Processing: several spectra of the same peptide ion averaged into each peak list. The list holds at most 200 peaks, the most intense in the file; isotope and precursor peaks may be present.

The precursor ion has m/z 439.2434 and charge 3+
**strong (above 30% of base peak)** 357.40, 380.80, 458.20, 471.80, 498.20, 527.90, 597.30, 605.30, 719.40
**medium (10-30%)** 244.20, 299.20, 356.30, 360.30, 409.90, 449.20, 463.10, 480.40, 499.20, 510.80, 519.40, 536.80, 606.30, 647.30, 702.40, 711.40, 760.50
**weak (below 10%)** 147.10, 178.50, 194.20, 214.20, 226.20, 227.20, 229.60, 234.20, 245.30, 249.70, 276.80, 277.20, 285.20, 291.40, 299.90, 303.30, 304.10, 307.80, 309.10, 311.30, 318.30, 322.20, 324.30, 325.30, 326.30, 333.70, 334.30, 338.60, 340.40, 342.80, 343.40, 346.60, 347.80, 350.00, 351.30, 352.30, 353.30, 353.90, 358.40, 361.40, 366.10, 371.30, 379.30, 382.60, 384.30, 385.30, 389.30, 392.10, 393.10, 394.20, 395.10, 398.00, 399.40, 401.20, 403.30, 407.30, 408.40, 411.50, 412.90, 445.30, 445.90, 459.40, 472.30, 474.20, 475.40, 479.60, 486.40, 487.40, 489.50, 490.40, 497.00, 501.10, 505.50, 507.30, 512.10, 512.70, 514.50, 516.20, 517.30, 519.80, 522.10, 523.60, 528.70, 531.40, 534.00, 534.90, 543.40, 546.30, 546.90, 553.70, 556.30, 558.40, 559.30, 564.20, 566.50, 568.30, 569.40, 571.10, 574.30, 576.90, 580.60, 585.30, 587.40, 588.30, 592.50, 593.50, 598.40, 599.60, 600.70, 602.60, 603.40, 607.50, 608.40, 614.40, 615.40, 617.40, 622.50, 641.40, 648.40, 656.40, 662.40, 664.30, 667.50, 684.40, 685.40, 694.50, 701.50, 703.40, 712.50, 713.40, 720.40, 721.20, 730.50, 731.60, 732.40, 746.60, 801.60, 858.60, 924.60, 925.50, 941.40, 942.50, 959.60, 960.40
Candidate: HFVNVNFTLPK, probability 0.99
PTMs: none; Chemical formula: C63H94N16O15; Calculated mass: 1314.7085 Da; Explained intensity: 52%; Bond coverage: 9 of 10
Assigned peaks: b4 at 498.20 | y5 at 605.30 | y4 at 458.20 | y3 at 357.40 | y6 at 719.40 | b5 at 597.30 | b9-H2O²⁺ at 527.90 | y6²⁺ at 360.30 | b6 at 711.40 | y2 at 244.20 | b6²⁺ at 356.30 | y6-NH3 at 702.40 | b5²⁺ at 299.20 | b4 iso1 at 499.20 | y7²⁺ at 409.90 | y5 iso1 at 606.30 | b9²⁺ at 536.80 | b8²⁺ at 480.40 | b6 iso1 at 712.50 | y6 iso1 at 720.40 | b2 at 285.20 | y4 iso1 at 459.40 | b3 at 384.30 | b5 iso1 at 598.40 | y3 iso1 at 358.40 | y6-NH3 iso1 at 703.40 | b3 iso1 at 385.30 | y1 at 147.10

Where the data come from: The sample derives from Escherichia coli. Peptide fragmentation: CID. Fragments were measured at unit resolution, so match them within 0.5 m/z.